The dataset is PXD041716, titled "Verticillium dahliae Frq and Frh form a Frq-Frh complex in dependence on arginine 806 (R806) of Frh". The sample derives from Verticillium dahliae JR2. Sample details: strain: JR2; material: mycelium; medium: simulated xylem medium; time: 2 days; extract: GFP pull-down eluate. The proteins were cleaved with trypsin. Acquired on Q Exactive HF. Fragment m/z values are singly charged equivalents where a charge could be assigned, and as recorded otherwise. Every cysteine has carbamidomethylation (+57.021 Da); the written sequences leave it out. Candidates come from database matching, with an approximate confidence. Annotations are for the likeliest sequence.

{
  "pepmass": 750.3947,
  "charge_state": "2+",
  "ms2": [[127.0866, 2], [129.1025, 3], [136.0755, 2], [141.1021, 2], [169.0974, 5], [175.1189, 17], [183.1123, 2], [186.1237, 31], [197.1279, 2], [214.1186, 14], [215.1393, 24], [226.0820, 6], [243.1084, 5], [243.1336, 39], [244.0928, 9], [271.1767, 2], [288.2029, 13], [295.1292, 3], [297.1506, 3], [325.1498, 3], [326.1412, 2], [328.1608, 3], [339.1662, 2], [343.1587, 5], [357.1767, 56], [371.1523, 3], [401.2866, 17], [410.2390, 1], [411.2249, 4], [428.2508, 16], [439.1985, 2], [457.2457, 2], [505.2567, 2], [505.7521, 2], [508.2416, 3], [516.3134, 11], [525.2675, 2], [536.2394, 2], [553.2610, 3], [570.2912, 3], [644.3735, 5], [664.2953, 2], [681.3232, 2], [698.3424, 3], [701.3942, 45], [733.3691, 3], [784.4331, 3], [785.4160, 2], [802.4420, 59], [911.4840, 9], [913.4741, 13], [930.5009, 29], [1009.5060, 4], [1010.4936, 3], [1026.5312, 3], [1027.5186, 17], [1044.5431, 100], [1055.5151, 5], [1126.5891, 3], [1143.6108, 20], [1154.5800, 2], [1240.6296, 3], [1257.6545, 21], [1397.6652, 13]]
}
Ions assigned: {"y1 +R": 175.1189, "y2 +L": 288.2029, "y3 +I": 401.2866, "y4 +D": 516.3134, "y5 +Q": 644.3735, "y6 +G": 701.3942, "y7 +T": 802.4420, "y8 +Q": 930.5009, "y9 +N": 1044.5431, "y10 +V": 1143.6108, "y11 +N": 1257.6545, "b2 +LE": 243.1336, "b3 +N": 357.1767, "b5 +VN": 570.2912, "b6 +Q": 698.3424, "y2-NH3": 271.1767, "y7-H2O": 784.4331, "y7-NH3": 785.4160, "y8-NH3": 913.4741, "y9-H2O": 1026.5312, "y9-NH3": 1027.5186, "y10-NH3": 1126.5891, "y11-NH3": 1240.6296, "b3-H2O": 339.1662, "b5-NH3": 553.2610, "b6-NH3": 681.3232, "a2": 215.1393, "int. NV-CO": 186.1237, "int. NV": 214.1186, "int. EN-H2O": 226.0820, "int. NQ": 243.1084, "int. EN": 244.0928, "int. ENV-H2O": 325.1498, "int. NVN": 328.1608, "int. ENV": 343.1587}
Suggested sequence: LENVNQTGQDILR
Match confidence: high
PTMs: none; Formula: C62H106N20O23; Monoisotopic mass: 1498.7740 Da; Precursor mass error: +0.6 ppm; Explained intensity: 85%; Backbone bonds with an ion: 11 of 12; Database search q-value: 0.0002; From protein: 2-oxoglutarate reductase (BJF96_g5875, A0A2J8F126); Location: 65-77; Observed mass: 1498.775 Da; Peptide ends: one end was not made by the enzyme